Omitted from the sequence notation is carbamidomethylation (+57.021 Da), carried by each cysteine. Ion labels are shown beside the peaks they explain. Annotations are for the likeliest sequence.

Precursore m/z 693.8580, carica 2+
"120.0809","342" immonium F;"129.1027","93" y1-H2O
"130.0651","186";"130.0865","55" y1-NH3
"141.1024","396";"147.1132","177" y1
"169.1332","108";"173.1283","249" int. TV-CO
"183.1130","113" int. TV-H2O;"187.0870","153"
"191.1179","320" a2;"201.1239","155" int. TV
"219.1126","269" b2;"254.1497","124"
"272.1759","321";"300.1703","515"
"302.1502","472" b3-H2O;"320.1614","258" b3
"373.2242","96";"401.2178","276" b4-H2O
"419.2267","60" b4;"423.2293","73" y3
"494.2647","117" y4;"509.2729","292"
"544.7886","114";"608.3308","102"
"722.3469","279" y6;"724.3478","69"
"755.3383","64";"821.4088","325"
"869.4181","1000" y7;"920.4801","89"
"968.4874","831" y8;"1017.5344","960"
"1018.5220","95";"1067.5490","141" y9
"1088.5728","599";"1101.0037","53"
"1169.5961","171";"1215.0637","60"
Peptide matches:
  AFTVVFNNAM(diox)LK (confidence 0.90)
Modified residues: dioxidation on M10; Elemental formula: C63H99N15O18S; Calculated mass: 1385.7013 Da; Share of listed intensity explained: 52%; Bonds covered: 8 of 11; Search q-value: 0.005; From protein: Male fertility factor kl5 (kl-5, Q5LJN5); Species: Drosophila melanogaster; Stretches of unproven order: A1-F2, M10-L11

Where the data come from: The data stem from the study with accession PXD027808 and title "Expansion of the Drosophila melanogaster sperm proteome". The origin of the sample is Drosophila melanogaster. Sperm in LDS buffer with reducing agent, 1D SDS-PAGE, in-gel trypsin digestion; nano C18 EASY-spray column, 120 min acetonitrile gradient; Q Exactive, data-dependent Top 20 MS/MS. Sample details: strain: w1118; material: sperm from seminal vesicles; time: 7 days old; medium: cornmeal medium. The digest was prepared with trypsin. Acquisition was done on Q Exactive.